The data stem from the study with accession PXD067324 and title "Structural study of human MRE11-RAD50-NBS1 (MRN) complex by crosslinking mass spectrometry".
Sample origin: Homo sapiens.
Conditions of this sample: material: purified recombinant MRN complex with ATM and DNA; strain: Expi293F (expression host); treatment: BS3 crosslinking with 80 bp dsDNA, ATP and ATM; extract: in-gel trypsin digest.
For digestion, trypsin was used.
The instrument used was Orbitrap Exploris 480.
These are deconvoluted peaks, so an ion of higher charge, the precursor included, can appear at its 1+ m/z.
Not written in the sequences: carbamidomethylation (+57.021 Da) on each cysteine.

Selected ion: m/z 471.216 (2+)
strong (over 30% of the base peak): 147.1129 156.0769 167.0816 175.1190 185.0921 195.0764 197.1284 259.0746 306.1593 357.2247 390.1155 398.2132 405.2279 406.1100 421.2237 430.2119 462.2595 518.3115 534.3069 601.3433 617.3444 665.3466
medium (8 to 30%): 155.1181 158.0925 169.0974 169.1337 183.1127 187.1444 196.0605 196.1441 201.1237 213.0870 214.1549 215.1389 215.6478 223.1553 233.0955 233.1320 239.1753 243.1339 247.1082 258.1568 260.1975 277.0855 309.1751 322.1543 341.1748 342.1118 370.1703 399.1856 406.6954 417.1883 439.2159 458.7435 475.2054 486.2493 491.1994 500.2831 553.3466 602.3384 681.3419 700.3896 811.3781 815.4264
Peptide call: EM(+15.99)M(+15.99)IVMR
Match probability: 0.60
Other candidates: EM(+15.99)MIVM(+15.99)R, 0.35
The doubt is over which residue is modified.
Source protein: DNA repair protein RAD50 (RAD50, Q92878)
Position in protein: 1106-1112
Observed mass: 940.417 Da
Assigned peaks (best match): 158.0925 y(1)-NH3, 175.1190 y(1), 213.0870 b(2)-CH4SO, 259.0746 b(2)-H2O, 277.0855 b(2), 306.1593 y(2), 405.2279 y(3), 406.1100 b(3)-H2O, 406.6954 y(6)^2, 439.2159 prec-CH4SO^2, 518.3115 y(4), 665.3466 y(5)